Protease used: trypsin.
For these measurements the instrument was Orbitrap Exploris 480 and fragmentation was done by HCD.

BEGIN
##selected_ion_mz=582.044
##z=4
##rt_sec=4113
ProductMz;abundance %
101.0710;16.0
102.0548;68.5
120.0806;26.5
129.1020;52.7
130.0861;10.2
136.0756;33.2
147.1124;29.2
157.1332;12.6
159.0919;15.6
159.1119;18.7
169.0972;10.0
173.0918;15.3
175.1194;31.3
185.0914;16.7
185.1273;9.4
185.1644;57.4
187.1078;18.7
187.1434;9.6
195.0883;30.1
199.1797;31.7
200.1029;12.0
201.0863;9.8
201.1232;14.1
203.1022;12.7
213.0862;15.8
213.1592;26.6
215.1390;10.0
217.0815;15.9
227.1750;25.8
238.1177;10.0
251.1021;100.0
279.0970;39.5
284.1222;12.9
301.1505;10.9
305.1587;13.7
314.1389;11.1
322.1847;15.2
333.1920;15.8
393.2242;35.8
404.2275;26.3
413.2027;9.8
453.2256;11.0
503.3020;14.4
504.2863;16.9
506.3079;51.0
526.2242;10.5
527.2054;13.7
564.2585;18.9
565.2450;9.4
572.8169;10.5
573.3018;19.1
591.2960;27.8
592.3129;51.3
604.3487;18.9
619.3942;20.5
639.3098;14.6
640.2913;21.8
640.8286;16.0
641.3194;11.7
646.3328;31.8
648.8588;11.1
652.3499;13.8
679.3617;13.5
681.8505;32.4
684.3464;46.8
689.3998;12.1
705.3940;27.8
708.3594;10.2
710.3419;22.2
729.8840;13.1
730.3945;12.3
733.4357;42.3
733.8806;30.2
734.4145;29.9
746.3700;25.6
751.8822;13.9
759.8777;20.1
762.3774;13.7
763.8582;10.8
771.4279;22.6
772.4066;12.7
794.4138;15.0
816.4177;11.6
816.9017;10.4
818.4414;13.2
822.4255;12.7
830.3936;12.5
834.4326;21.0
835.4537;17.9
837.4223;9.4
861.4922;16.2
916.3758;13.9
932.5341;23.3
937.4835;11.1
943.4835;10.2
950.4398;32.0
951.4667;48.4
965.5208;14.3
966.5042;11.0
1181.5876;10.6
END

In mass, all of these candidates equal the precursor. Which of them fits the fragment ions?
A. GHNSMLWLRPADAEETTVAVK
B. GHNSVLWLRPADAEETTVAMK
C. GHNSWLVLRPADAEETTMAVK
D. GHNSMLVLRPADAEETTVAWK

Option D: GHNSMLVLRPADAEETTVAWK. b and y ions with a match: 6 for A, 4 for B, 4 for C and 15 for D.

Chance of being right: 99%
Identified fragments: 102.0548 [E immonium], 129.1020 [y1-H2O+], 130.0861 [y1-NH3+], 147.1124 [y1+], 159.0919 [W immonium], 195.0883 [b2+], 333.1920 [y2+], 404.2275 [y3+], 503.3020 [y4+], 527.2054 [b5+], 604.3487 [y5+], 640.2913 [b6+], 641.3194 [b18+++], 646.3328 [b12++], 681.8505 [b13++], 705.3940 [y6+], 746.3700 [b14++], 816.4177 [y7-H2O+], 834.4326 [y7+], 965.5208 [y17++]
Likely interfering peptide: ETAQNILAFR (2+), giving 175.1194 [y1+], 322.1847 [y2+], 393.2242 [y3+], 506.3079 [y4+], 619.3942 [y5+], 733.4357 [y6+], 861.4922 [y7+], 932.5341 [y8+]